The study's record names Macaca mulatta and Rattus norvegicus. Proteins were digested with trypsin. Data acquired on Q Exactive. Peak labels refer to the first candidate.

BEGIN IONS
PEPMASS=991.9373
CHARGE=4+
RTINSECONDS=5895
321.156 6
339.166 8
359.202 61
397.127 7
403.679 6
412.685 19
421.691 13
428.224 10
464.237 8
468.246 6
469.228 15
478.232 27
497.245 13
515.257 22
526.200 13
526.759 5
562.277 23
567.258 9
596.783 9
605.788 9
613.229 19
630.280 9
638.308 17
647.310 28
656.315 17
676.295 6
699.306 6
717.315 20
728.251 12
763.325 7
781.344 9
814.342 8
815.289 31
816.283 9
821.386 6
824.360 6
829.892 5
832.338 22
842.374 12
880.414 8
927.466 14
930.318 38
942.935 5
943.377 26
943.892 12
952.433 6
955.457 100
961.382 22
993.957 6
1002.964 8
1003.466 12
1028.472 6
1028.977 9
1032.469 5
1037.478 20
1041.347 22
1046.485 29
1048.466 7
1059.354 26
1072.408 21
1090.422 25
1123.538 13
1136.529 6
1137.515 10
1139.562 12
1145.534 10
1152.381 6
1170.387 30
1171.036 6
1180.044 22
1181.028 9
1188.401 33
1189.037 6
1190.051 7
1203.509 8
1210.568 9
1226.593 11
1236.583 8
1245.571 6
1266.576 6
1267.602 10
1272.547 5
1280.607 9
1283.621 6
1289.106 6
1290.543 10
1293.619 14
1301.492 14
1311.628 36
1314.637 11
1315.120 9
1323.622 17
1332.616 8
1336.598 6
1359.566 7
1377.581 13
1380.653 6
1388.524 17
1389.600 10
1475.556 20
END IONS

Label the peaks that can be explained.
359.202 is y3; 412.685 is b8-H2O++; 421.691 is b8++; 428.224 is y4-H3PO4; 469.228 is b9-H2O++; 478.232 is b9++; 515.257 is y5-H3PO4; 526.200 is y4; 526.759 is b10++; 562.277 is b11++; 567.258 is b5; 596.783 is b12-H2O++; 605.788 is b12++; 613.229 is y5; 630.280 is y6-H3PO4; 647.310 is b13-H2O++; 656.315 is b13++; 717.315 is y7-H3PO4; 728.251 is y6; 815.289 is y7; 821.386 is b16-NH3++; 824.360 is b8-H2O; 829.892 is b16++; 832.338 is y8-H3PO4; 842.374 is b8; 880.414 is b17++; 927.466 is a9; 930.318 is y8; 952.433 is b19++; 955.457 is b9; 961.382 is y9-H3PO4; 993.957 is b20-H2O++; 1002.964 is b20++; 1003.466 is b20++ isotope; 1037.478 is b21-H2O++; 1041.347 is y9-H2O; 1046.485 is b21++; 1059.354 is y9; 1090.422 is y10-H3PO4; 1123.538 is b11; 1136.529 is b23-H2O++; 1145.534 is b23++; 1170.387 is y10-H2O; 1180.044 is b24-H2O++; 1188.401 is y10; 1189.037 is b24++; 1203.509 is y11-H3PO4; 1210.568 is b12; 1236.583 is b25-H2O++; 1245.571 is b25++; 1280.607 is b26-NH3++; 1289.106 is b26++; 1290.543 is y12-H3PO4; 1293.619 is b13-H2O; 1301.492 is y11; 1311.628 is b13; 1323.622 is b27-H2O++; 1332.616 is b27++; 1377.581 is y13-H3PO4; 1380.653 is b28-NH3++; 1388.524 is y12; 1475.556 is y13

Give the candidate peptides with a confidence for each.
SRGEHSSTLPASTPSYTSGTSPTSLSSLEEDSDSS(ph)PSR
Match confidence: probable, 95%
Could also be: nothing close

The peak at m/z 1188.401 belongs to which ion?
The ion y10 accounts for m/z 1188.401: the last 10 residues (EEDSDSSPSR), charge 1+.

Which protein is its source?
Protein bassoon (Bsn, O88778, Rattus norvegicus), residues 970 to 1007 (shared; other genes: 2).